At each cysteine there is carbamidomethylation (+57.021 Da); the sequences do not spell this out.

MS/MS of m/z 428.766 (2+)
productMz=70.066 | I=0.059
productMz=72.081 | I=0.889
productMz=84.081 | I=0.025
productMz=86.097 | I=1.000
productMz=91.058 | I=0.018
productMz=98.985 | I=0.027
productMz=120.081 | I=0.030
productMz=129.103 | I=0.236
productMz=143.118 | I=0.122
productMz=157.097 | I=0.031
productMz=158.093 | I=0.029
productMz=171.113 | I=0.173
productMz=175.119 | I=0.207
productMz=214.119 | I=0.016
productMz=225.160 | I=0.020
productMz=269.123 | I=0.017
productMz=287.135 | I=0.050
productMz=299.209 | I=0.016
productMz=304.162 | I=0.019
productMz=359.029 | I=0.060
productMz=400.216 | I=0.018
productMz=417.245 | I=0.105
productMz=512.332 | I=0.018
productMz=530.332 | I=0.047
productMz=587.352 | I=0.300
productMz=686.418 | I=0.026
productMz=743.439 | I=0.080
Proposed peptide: LGVGILER
Posterior probability: 99%
Elemental formula: C38H69N11O11; Monoisotopic mass: 855.5178 Da; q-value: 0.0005; Neutral mass: 855.517 Da
Annotated peaks: immonium L/I = 86.097, immonium V = 72.081, y5 = 587.352, internal GV-CO = 129.103, y1 = 175.119, b2 = 171.113, a2 = 143.118, y3 = 417.245, y7 = 743.439, y2-NH3 = 287.135, y4 = 530.332, internal GV = 157.097, y1-NH3 = 158.093, y6 = 686.418, y2 = 304.162, y3-NH3 = 400.216, internal GVG = 214.119

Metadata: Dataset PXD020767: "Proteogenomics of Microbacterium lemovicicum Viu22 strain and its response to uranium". The sample was sourced from Microbacterium sp. LEw-1055. Experimental condition: strain: Viu22. Protease used: trypsin. The peptides were measured on Q Exactive HF.